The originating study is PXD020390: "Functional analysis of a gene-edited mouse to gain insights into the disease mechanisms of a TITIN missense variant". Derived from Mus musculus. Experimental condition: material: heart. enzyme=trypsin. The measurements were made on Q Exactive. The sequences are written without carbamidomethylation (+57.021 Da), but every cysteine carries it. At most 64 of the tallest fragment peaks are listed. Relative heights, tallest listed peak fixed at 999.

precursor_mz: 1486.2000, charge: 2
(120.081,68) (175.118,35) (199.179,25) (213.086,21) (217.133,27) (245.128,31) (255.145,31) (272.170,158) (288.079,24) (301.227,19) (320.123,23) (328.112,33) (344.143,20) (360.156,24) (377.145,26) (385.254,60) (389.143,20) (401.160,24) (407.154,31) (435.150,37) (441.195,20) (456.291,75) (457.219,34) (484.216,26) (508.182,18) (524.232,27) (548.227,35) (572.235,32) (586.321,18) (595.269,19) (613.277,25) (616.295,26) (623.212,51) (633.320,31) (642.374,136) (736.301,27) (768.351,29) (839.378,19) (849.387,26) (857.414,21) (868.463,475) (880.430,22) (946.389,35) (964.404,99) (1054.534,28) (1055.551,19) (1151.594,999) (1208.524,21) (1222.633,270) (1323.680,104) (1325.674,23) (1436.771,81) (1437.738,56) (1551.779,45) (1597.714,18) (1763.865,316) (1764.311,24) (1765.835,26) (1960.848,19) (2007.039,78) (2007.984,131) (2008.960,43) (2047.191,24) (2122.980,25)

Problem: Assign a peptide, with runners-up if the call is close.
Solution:
1. LLDDGFGMDPFPDDLTAPWPEWALPR - 0.99

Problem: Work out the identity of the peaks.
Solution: 120.081: imm(F), 175.118: y1+, 199.179: a2+, 213.086: internal-DP, 217.133: internal-PF-CO, 245.128: internal-PF, 255.145: y2-NH3+, 272.170: y2+, 288.079: internal-DDG, 320.123: internal-DGF, 328.112: internal-PDD, 344.143: internal-LDD, 360.156: internal-DPF, 377.145: internal-DGFG, 385.254: y3+, 435.150: internal-DDGF, 441.195: internal-PDDL, 456.291: y4+, 484.216: internal-PEWA, 572.235: internal-PFPDD, 613.277: internal-PDDLTA, 642.374: y5+, 868.463: y7+, 946.389: b9-H2O+, 964.404: b9+, 1054.534: y8+, 1151.594: y9+, 1208.524: b11+, 1222.633: y10+, 1323.680: y11+, 1436.771: y12+, 1551.779: y13+, 1763.865: y15+, 2007.984: y17+

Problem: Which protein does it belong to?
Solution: Heat shock protein beta-8 (Hspb8, Q9JK92), residues 30 to 55.

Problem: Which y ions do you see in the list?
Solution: y1, y2, y3, y4, y5, y7, y8, y9, y10, y11, y12, y13, y15 and y17.

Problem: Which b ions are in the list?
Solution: b9 and b11.

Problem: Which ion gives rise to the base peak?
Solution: Ion: y9+. m/z: 1151.594. Corresponds to the last 9 residues (PWPEWALPR), charge 1+.